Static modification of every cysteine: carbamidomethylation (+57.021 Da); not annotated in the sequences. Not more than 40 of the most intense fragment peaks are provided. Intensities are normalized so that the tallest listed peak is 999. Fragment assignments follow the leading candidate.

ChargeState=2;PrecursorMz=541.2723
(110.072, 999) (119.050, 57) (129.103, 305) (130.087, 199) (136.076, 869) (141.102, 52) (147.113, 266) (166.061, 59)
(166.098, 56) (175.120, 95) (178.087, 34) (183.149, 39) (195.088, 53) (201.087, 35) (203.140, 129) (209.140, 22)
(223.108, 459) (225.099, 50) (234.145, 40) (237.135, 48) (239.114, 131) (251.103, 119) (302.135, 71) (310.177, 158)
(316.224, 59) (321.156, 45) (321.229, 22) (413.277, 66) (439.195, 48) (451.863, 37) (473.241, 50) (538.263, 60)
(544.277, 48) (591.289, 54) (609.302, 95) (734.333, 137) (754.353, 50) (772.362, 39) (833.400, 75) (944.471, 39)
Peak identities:
147.113: y1 +K
310.177: y2 +Y
473.241: y3 +Y
544.277: y4 +A
944.471: y8
239.114: b2 +HT
439.195: b4 +EA
538.263: b5 +V
609.302: b6 +A
772.362: b7 +Y
129.103: y1-18
130.087: y1-17
591.289: b6-18
754.353: b7-18
201.087: int(EA)
302.135: int(TEA)
110.072: imm H
136.076: imm Y
Likeliest peptide: HTEAVAYYK
Chance of being right: 99%
Alternative assignments: none
Modified residues: none | Molecular formula: C50H72N12O15 | Error: +5.6 ppm | Matched intensity: 67% | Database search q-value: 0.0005 | Protein match: Small glutamine-rich tetratricopeptide repeat-containing protein alpha (SGTA, A0A9L0RBH6) | Position in protein: 175-183 | Taxon: Equus caballus | Order taken from the database: E3-A4

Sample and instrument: The analysed material came from Equus caballus. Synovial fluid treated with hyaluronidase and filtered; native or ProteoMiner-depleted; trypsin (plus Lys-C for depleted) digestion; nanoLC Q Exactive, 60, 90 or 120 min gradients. The sample was digested using trypsin. The measurements were made on Q Exactive.